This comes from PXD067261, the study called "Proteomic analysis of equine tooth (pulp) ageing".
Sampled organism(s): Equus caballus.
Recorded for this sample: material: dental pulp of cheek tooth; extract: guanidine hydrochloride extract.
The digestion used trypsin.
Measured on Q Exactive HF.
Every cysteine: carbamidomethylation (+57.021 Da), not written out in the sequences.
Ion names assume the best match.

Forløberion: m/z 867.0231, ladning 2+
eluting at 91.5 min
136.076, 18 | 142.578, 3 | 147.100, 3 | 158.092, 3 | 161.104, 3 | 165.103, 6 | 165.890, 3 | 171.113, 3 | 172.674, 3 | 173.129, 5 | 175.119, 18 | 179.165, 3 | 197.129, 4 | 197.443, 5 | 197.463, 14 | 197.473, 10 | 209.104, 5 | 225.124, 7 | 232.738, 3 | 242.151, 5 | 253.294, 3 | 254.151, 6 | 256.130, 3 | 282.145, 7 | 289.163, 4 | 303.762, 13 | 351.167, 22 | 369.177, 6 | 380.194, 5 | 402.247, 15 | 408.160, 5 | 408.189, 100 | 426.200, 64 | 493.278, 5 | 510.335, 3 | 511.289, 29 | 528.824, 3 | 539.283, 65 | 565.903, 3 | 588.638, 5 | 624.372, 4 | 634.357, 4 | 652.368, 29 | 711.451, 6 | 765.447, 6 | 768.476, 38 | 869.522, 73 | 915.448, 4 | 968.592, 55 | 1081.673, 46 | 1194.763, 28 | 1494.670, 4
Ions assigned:
175.119,y1
289.163,y2
402.247,y3
711.451,y6
768.476,y7
869.522,y8
968.592,y9
1081.673,y10
1194.763,y11
225.124,b2
282.145,b3
369.177,b4
426.200,b5
539.283,b6
652.368,b7
765.447,b8
158.092,y1-NH3
351.167,b4-H2O
408.189,b5-H2O
634.357,b7-H2O
197.129,a2
254.151,a3
511.289,a6
624.372,a7
171.113,int. LG
256.130,int. TGP
Interpretation: [Gln->pyro-Glu]-QLGSGLLLVTGPLVLNR (confidence 99%)
Mods: cyclisation to pyroglutamate on the N-terminus | Molecular formula: C79H137N21O22 | Theoretical neutral mass: 1732.0247 Da | Precursor error: +4.0 ppm | Intensity explained: 82% | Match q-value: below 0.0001 | Order not shown by the fragments: Q1-L2, P12-V14